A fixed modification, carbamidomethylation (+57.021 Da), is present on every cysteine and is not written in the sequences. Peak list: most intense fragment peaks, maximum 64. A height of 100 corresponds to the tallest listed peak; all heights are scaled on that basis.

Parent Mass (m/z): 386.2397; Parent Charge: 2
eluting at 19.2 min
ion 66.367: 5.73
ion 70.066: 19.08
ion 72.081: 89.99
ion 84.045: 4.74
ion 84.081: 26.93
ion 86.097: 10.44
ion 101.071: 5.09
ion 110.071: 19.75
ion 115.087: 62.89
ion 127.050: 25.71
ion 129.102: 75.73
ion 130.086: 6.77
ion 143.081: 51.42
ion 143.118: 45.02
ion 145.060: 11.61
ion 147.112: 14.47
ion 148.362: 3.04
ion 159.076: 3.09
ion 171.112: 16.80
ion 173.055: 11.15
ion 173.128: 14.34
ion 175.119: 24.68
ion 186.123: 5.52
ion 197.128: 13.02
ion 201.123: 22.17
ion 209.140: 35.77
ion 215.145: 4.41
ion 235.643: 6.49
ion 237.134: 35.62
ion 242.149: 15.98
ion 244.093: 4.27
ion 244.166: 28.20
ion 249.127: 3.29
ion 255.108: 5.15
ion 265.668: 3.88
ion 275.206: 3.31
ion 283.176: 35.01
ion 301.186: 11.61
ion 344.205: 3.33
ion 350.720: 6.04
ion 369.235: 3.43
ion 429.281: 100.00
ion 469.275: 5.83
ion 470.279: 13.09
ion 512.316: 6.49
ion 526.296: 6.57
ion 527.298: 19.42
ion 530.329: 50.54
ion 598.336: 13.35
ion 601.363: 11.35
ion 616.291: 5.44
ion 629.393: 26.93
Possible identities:
1. LGAELIR (confidence 40%)
2. VAALLER (confidence 15%)
3. AVATPGKK (confidence 10%)
Measured neutral mass: 770.465 Da
Fragment matches under the best match:
84.045	immonium E-H2O
86.097	immonium L/I
143.118	a2
171.112	b2
175.119	y1
242.149	b3
265.668	y4^2
301.186	y5^2
512.316	y4-H2O
530.329	y4
601.363	y5

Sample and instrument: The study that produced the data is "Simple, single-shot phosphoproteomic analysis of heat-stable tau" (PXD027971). Species in the dataset: Macaca mulatta and Rattus norvegicus. Conditions of this sample: material: dorsolateral prefrontal cortex; time: 25.3 years of age; age group: aged; extract: heat-stable fraction, total lysate (unenriched). Cleaved with trypsin. Mass spectrometer: Q Exactive.